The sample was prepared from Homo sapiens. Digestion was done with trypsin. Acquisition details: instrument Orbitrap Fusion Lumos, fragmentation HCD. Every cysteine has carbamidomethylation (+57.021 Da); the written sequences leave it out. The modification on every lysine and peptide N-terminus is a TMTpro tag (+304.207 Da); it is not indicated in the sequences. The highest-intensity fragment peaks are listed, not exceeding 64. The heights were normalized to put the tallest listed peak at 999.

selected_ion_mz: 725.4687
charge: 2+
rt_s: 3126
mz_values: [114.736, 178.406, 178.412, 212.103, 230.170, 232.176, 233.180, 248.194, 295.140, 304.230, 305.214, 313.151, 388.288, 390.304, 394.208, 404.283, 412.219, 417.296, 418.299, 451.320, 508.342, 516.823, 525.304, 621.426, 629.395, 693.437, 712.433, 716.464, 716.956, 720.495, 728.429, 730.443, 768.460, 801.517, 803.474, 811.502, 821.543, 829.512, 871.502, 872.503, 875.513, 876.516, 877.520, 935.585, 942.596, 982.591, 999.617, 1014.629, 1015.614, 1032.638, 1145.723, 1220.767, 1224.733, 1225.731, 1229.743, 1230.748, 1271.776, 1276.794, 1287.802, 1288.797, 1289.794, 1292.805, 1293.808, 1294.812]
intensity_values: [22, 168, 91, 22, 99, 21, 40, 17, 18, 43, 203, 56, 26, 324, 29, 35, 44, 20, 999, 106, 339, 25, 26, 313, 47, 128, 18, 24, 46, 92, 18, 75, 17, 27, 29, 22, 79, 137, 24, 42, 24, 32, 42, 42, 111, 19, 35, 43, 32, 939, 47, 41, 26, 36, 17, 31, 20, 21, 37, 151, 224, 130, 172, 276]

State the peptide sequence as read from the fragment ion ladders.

The precursor appears at m/z 725.4687 with charge 2+; its neutral mass is 1448.923 Da.

y ladder as read from the C-terminus, with water plus a proton (19.018) as the base:
y1 451.320: +432.302 = K(+304.21)
y2 508.342: +57.022 = G
y3 621.426: +113.084 = L/I
y4 720.495: +99.069 = V
y5 821.543: +101.048 = T
y6 935.585: +114.042 = N
y7 1032.638: +97.053 = P
Step from the last y ion to MH+: 417.29 = L/I with the terminal +304.21

Start at 1.007 (a proton) and follow the b series from the N-terminus:
b1 418.299: +417.292 = L/I with the terminal +304.21
b3 629.395: +211.096 = a gap (could be N + P, in either order)
b4 730.443: +101.048 = T
b5 829.512: +99.069 = V
b6 942.596: +113.084 = L/I
b7 999.617: +57.021 = G
Step from the last b ion to MH+ less water: 432.30 = K(+304.21)

Matched to LPNTVLGK, 1448.921 Da calc. The ladders do not distinguish L from I.

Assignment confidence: near certain, 99%
Annotated peaks: 418.299 b1; 1032.638 y7; 508.342 y2; 390.304 a1; 621.426 y3; 305.214 whole tag; 829.512 b5; 942.596 b6; 451.320 y1; 720.495 y4; 821.543 y5; 730.443 b4; 313.151 int(PNT); 629.395 b3; 716.956 prec-NH3^2+; 412.219 int(PNTV); 1014.629 y7-H2O; 935.585 y6; 999.617 b7; 1015.614 y7-NH3; 801.517 a5; 525.304 int(PNTVL); 516.823 y7^2+; 716.464 prec-H2O^2+; 212.103 int(PN); 811.502 b5-H2O; 982.591 b7-NH3; 712.433 b4-H2O; 295.140 int(PNT-H2O)